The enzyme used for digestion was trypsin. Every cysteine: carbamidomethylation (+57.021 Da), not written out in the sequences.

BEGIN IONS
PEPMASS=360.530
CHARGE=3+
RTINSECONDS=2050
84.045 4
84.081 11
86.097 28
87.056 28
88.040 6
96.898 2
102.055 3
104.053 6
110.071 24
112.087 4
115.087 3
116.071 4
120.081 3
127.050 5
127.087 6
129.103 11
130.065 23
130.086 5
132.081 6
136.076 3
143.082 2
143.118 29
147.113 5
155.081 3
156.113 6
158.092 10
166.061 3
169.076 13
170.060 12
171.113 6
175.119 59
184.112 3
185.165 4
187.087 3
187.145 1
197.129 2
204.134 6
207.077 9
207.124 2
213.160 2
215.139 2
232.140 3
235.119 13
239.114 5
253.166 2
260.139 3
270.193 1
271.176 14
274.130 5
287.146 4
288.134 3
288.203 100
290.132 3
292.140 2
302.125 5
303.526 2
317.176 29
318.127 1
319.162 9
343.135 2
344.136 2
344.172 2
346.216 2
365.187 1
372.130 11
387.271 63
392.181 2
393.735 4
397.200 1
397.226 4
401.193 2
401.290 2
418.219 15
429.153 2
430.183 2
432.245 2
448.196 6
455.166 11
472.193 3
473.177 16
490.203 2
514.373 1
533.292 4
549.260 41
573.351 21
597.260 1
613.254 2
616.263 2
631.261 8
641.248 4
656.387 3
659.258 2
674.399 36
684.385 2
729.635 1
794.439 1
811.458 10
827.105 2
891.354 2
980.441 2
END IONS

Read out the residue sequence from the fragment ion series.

From precursor m/z 360.530 and charge 3+, the neutral mass comes to 1078.568 Da.

y series (read from the C-terminus; start 19.018, water plus a proton):
y1 175.119: +156.101 = R
y2 288.203: +113.084 = L/I
y3 387.271: +99.068 = V
y4 573.351: +186.080 = W
y5 674.399: +101.048 = T
y6 811.458: +137.059 = H
Subtracting the last y ion from MH+: 268.12 = maybe H + M; order not shown

Combined: <gap 268.12>HTWVLR. These steps give only the mass of each gap. L stands for leucine or isoleucine, which have the same mass.

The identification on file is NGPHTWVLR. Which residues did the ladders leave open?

Gap 268.12 -> NGP (268.117)
The whole peptide comes to 1078.567 Da, against 1078.568 measured.

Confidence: secure
Fragment ions:
| m/z | ion |
|---|---|
| 86.097 | imm L/I |
| 87.056 | a1 |
| 110.071 | imm H |
| 112.087 | imm R-NH3 |
| 127.087 | internal-GP-CO |
| 155.081 | internal-GP |
| 158.092 | y1-NH3 |
| 175.119 | y1 |
| 185.165 | internal-VL-CO |
| 207.124 | internal-PH-CO |
| 213.160 | internal-VL |
| 235.119 | internal-PH |
| 239.114 | internal-HT |
| 260.139 | internal-TW-CO |
| 270.193 | y2-H2O |
| 271.176 | y2-NH3 |
| 288.134 | internal-TW |
| 288.203 | y2 |
| 292.140 | internal-GPH |
| 387.271 | y3 |
| 397.226 | y6-H2O^2+ |
| 490.203 | b5-NH3 |
| 573.351 | y4 |
| 656.387 | y5-H2O |
| 674.399 | y5 |
| 794.439 | y6-NH3 |
| 811.458 | y6 |